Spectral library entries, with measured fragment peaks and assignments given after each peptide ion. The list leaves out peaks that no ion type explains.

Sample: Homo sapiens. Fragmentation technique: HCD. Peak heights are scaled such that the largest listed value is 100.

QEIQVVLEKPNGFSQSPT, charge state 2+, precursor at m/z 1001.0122
157.097;7 = internal-SP-CO
167.081;9 = internal-SP-H2O
185.091;7 = internal-SP
212.102;29 = internal-PN
216.097;6 = internal-SQ
217.117;100 = y2
228.134;18 = internal-QV
230.113;6 = a2
240.097;37 = b2-H2O
241.080;22 = b2-NH3
242.148;47 = internal-IQ
258.107;42 = b2
286.140;9 = y3-H2O
304.149;19 = y3
341.217;7 = internal-IQV
353.180;39 = b3-H2O
354.161;37 = b3-NH3
371.192;49 = b3
414.191;5 = y4-H2O
416.190;9 = internal-PNGF
440.282;6 = internal-IQVV
470.258;6 = internal-EIQV
481.239;29 = b4-H2O
482.223;45 = b4-NH3
499.250;21 = b4
580.306;25 = b5-H2O
581.290;53 = b5-NH3
598.321;8 = b5
679.374;22 = b6-H2O
680.367;9 = b6-NH3
697.385;9 = b6
792.454;6 = b7-H2O
916.412;7 = y9-H2O
934.421;28 = y9
1062.513;32 = y10
1191.553;10 = y11
1304.649;27 = y12
1403.702;20 = y13
1404.700;23 = y13 M+1
Est. probability: 99%

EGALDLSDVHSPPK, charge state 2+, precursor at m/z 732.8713
110.072;17 = imm H
129.102;28 = y1-H2O
187.071;18 = b2
201.123;16 = internal-LS
229.118;17 = internal-LD
244.165;21 = y2
258.108;32 = b3
282.145;21 = internal-SPP
300.155;13 = internal-ALD
323.208;9 = y3-H2O
341.218;100 = y3
353.182;8 = b4-H2O
357.176;16 = internal-GALD
428.251;32 = y4
439.193;10 = internal-SDVH
468.209;22 = b5-H2O
486.219;13 = b5
490.266;9 = y9(2+)
547.779;7 = y10(2+)
565.310;14 = y5
604.319;9 = y11(2+)
664.378;16 = y6
723.866;15 = precursor-H2O(2+)
779.404;16 = y7
848.426;9 = y8-H2O
866.436;59 = y8
979.522;35 = y9
1076.534;8 = y10-H2O
1094.548;53 = y10
1124.518;8 = b11
1207.635;12 = y11
Est. probability: 99%

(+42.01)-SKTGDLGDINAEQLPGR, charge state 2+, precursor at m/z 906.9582
175.119;12 = y1
258.144;46 = b2
329.193;100 = y3
359.191;46 = b3
442.277;15 = y4
513.225;15 = b5-H2O
699.383;15 = y6
770.419;12 = y7
884.453;32 = y8
1169.590;49 = y11
1170.600;52 = y11 M+1
1454.726;37 = y14
1555.770;52 = y15
Est. probability: 99%